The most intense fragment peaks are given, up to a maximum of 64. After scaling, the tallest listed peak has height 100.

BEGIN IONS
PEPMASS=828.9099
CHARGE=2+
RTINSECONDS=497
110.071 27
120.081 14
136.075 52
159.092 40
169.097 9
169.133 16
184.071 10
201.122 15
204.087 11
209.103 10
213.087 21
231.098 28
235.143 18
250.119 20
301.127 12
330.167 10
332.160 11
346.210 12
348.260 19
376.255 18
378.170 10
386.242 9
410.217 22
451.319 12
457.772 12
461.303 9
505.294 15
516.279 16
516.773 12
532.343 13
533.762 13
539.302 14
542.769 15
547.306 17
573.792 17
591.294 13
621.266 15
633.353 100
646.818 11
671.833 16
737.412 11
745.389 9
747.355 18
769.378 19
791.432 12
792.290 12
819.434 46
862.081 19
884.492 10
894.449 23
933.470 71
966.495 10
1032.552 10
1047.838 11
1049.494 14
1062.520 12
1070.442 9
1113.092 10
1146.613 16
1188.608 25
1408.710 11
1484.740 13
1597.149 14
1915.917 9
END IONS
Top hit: [TMTpro]-AEQWNVNYVET (confident, 99%)
Modifications: a TMTpro tag on the N-terminus | Calculated monoisotopic mass: 1655.8116 Da | Precursor error: -3.8 ppm | Share of listed intensity explained: 38% | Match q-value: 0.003 | Taxon: Homo sapiens | Observed mass: 1655.805 Da | Termini: one end was not made by the enzyme
Ion assignments:
136.075	immonium Y
159.092	immonium W
231.098	y2-H2O
330.167	y3-H2O
348.260	a1
376.255	b1
505.294	b2
633.353	b3
791.432	a4
819.434	b4
933.470	b5
1032.552	b6
1408.710	b9

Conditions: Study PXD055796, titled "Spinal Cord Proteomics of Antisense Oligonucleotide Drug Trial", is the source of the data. Biological source: Homo sapiens. Recorded for this sample: run type: fraction series; material: spinal cord tissue; extract: high-pH reversed-phase peptide fraction; fraction: 54. The proteins were cleaved with trypsin. Recorded with HCD fragmentation (instrument: Orbitrap Astral).